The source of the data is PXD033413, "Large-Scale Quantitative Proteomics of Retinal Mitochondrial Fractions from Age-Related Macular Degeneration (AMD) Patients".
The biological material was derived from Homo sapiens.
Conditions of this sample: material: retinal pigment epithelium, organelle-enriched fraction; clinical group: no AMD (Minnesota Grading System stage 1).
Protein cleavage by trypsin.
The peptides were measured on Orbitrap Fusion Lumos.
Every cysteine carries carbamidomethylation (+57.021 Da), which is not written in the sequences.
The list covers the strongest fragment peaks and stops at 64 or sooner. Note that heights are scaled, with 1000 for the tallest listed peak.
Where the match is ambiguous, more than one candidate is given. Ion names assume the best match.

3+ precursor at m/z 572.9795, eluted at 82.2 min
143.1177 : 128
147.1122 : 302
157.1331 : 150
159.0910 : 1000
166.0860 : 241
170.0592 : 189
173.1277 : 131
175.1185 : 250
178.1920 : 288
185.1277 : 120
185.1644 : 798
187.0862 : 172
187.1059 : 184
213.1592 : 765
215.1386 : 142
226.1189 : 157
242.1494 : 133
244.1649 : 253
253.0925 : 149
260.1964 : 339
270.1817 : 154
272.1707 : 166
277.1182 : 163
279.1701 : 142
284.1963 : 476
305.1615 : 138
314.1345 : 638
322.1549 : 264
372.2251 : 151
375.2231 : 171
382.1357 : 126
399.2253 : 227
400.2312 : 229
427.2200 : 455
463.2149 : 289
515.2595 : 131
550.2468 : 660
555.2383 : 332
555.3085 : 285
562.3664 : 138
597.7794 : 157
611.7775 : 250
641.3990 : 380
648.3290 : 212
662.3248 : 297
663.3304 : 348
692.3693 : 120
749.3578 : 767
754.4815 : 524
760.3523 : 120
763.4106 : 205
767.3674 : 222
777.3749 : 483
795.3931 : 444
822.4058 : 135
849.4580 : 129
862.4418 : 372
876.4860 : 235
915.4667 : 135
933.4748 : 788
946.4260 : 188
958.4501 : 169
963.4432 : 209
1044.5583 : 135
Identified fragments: 147.1122 y1 +K, 463.2149 y4 +SND, 550.2468 y5 +S, 663.3304 y6 +L, 777.3749 y7 +N, 641.3990 b6, 754.4815 b7 +L, 760.3523 y7-NH3, 946.4260 y8-NH3, 284.1963 int(GLL), 159.0910 imm(W)
Putative peptide: KQITGLLWNLSSNDK, probability 0.99
PTMs: none; Intensity explained: 26%; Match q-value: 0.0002; Protein: Isoform 1 of Plakophilin-2 (PKP2, Q99959-2); Residues: 456-470; Observed mass: 1715.917 Da; Residues the ladder does not order: K1-L6, S12-D14